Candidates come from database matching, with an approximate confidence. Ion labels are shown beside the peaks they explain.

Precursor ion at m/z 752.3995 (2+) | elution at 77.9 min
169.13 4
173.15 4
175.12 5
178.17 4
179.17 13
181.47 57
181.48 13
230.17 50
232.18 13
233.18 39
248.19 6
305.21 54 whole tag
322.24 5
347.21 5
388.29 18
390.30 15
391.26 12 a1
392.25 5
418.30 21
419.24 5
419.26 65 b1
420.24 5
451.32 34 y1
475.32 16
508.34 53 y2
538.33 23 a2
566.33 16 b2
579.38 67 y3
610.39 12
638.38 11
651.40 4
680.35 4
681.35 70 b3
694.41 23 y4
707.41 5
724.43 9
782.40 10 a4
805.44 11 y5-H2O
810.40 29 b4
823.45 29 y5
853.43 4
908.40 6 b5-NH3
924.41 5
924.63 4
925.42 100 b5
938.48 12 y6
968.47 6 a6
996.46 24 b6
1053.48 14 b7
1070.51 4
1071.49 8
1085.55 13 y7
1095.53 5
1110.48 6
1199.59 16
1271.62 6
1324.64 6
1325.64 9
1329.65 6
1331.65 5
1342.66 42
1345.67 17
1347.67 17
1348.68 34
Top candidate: [+304.2071]-NFDEDAGK[+304.2071]
Match probability: 99%
Alternative assignments: none close
Modified residues: a TMTpro tag on the N-terminus and a TMTpro tag on K8
Elemental formula: C53[13C]14H104N12[15N]4O22
Calculated monoisotopic mass: 1502.7862 Da
Precursor error: -1.2 ppm
Residues whose order the peaks leave open: none

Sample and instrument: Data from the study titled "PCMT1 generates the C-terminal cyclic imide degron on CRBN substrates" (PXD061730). The study's record names Homo sapiens and Mus musculus. Urea lysis, reduction and alkylation, methanol-chloroform precipitation, Lys-C/trypsin digestion, TMTpro 16-plex labelling, high-pH reverse-phase fractionation into 20 pooled fractions, LC-MS/MS on an Orbitrap Eclipse. Sample details: run type: fraction series; material: hippocampus; tmt channels: wild type and Crbn knockout mice (4 each); fraction: 10. The proteins were cleaved with trypsin. Peptides were fragmented with HCD and the spectra were recorded on Orbitrap Eclipse.